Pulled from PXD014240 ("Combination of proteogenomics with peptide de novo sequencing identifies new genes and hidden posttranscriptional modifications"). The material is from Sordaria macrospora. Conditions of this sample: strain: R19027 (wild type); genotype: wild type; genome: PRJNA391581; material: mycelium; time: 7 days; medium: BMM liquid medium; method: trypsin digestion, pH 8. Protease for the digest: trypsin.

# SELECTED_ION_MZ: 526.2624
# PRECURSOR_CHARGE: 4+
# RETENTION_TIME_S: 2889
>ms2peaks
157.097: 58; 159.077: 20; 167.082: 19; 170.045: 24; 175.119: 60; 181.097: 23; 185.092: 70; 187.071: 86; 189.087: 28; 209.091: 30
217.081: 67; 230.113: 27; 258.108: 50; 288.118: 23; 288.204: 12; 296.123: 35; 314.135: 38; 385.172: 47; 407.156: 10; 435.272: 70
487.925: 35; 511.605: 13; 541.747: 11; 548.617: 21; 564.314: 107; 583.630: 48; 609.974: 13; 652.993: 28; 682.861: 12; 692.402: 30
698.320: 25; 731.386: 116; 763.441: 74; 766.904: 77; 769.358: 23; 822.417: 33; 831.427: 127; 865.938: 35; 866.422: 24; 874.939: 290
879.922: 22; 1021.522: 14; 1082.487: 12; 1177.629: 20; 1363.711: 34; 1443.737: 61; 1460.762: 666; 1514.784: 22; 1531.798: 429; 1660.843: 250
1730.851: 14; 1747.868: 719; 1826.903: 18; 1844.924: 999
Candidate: AGEPSEAPWREEAKEFLR
Confidence in the match: 99%
Modifications: none | Precursor error: -1.1 ppm | Intensity explained: 81% | Backbone bonds with an ion: 14 of 17 | Source protein: Probable endonuclease LCL3 (SMACR_05033, A0A8S9A2R0) | Protein positions: 353-370 | Organism: Sordaria macrospora
Interpreted peaks:
  157.097 internal PS-CO
  159.077 internal GE-CO
  167.082 internal PS-H2O
  175.119 y1
  185.092 internal PS
  187.071 internal GE
  189.087 internal SE-CO
  217.081 internal SE
  230.113 a3
  258.108 b3
  288.118 internal SEA
  288.204 y2
  296.123 internal EPS-H2O
  314.135 internal EPS
  385.172 internal PSEA
  435.272 y3
  564.314 y4
  692.402 y5
  698.320 internal PWREE
  763.441 y6
  769.358 internal PWREEA
  822.417 y13-NH3^2
  1021.522 y8
  1177.629 y9
  1363.711 y10
  1443.737 y11-NH3
  1460.762 y11
  1514.784 y12-NH3
  1531.798 y12
  1660.843 y13
  1730.851 y14-NH3
  1747.868 y14
  1826.903 y15-H2O
  1844.924 y15